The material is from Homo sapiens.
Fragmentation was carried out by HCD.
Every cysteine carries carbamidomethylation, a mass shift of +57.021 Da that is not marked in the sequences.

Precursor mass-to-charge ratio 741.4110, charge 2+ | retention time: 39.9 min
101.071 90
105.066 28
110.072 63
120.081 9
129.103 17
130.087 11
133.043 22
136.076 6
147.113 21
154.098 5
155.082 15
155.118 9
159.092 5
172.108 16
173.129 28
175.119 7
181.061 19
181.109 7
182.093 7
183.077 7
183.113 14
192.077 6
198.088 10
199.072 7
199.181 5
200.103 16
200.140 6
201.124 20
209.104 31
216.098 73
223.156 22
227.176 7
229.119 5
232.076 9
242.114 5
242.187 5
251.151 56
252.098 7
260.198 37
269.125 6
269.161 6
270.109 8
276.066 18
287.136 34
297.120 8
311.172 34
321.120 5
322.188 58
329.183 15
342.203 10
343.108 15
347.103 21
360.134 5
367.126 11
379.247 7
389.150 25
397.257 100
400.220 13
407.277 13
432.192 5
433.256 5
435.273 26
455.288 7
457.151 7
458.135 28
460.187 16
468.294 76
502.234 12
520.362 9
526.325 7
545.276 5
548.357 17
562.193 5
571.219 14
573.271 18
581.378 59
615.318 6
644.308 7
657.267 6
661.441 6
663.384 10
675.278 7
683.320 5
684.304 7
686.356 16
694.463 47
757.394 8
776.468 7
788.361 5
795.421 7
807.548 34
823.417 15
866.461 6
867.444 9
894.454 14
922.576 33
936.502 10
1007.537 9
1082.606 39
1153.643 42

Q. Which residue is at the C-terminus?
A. Lysine [K].

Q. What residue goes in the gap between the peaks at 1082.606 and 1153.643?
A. Peak-to-peak difference 71.037; matches alanine (A), residue mass 71.037.

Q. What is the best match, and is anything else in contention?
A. ISQACDLLLAHLK
Assignment confidence: almost certain
Close rivals: none

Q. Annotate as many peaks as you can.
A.
101.071 immonium Q
110.072 immonium H
129.103 y1-H2O
130.087 y1-NH3
133.043 immonium C(cam)
147.113 y1
173.129 a2
183.113 b2-H2O
201.124 b2
242.187 y2-H2O
260.198 y2
269.125 internal SQA-H2O
287.136 internal SQA
311.172 b3-H2O
322.188 internal LAH
329.183 b3
342.203 internal DLL
347.103 internal ACD
360.134 internal QAC
379.247 y3-H2O
389.150 internal CDL
397.257 y3
400.220 b4
435.273 internal LLAH
455.288 internal DLLL
460.187 internal ACDL
468.294 y4
502.234 internal CDLL
581.378 y5
657.267 b6-H2O
675.278 b6
694.463 y6
788.361 b7
807.548 y7
922.576 y8
1082.606 y9
1153.643 y10

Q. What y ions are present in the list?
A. y1, y2, y3, y4, y5, y6, y7, y8, y9 and y10.

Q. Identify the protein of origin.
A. Thromboxane-A synthase (TBXAS1, P24557), residues 155 to 167.

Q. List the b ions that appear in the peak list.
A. b2, b3, b4, b6 and b7.

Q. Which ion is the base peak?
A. The ion observed at m/z 397.257 is y3. It represents the last 3 residues (HLK), charge 1+.